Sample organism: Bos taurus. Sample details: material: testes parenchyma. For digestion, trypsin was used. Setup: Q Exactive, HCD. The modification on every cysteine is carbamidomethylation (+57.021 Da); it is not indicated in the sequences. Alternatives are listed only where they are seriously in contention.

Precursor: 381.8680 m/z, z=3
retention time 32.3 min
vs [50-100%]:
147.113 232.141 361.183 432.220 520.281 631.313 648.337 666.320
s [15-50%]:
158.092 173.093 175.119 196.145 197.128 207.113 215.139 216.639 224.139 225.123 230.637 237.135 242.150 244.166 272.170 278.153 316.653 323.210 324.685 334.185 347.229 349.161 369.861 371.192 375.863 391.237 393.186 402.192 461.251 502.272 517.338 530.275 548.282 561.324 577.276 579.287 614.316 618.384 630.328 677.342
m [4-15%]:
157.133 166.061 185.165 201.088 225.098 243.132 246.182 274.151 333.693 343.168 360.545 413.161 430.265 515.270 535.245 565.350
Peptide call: QLVHSFAEGR (99%)
Theoretical neutral mass: 1142.5833 Da; Intensity explained: 39%; Bonds covered: 8 of 9; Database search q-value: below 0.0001; Protein match: CD276 antigen (CD276, F1N2H6); Observed mass: 1142.582 Da; Stretches of unproven order: Q1-L2
Matched peaks: y1 +R = 175.119; y2 +G = 232.141; y3 +E = 361.183; y4 +A = 432.220; y5 +F = 579.287; y6 +S = 666.320; y7^2 +H = 402.192; b2 +QL = 242.150; y1-17 = 158.092; y3-18 = 343.168; y7-18^2 = 393.186; b2-18 = 224.139; b2-17 = 225.123; b3-18 = 323.210; b4-17 = 461.251; b4-18^2 = 230.637; b5-17 = 548.282; b5-18^2 = 274.151; p-18^3 = 375.863
Apparently also in the isolation window: M[Oxidation]QHITGLTVK/3 at m/z 381.88, with y1 = 147.113; y2 = 246.182; y3 = 347.229; b3 = 413.161; y5 = 517.338; y6 = 618.384